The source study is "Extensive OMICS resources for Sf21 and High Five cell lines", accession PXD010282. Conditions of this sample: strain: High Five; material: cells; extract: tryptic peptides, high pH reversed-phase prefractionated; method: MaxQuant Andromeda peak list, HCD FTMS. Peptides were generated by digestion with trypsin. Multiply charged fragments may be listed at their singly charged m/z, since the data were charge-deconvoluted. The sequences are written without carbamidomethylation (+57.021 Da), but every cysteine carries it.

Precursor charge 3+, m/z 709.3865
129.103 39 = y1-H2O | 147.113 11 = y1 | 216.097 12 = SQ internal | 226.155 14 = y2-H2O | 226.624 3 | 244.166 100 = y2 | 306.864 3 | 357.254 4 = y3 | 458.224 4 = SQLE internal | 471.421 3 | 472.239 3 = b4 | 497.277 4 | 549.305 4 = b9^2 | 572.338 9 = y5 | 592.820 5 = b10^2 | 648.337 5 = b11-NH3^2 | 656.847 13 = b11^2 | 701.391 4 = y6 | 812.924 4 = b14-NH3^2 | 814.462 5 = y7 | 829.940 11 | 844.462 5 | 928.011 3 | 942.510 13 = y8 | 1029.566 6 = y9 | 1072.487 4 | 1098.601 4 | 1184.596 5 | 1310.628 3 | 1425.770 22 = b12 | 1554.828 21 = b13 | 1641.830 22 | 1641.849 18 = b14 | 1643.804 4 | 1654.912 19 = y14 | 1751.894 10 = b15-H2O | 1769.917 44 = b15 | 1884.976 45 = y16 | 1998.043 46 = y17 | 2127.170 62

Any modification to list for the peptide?
No, none to report.

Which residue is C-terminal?
K, that is, lysine.

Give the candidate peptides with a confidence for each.
1) KLDDIRDQLSQLESQIPK (confidence 0.99)

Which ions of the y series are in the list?
y1, y2, y3, y5, y6, y7, y8, y9, y14, y16 and y17.

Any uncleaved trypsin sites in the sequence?
Number missed: 2, directly after K1 and R6.

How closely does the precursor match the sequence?
The calculated value is m/z 709.3866, and the resulting error is -0.1 ppm.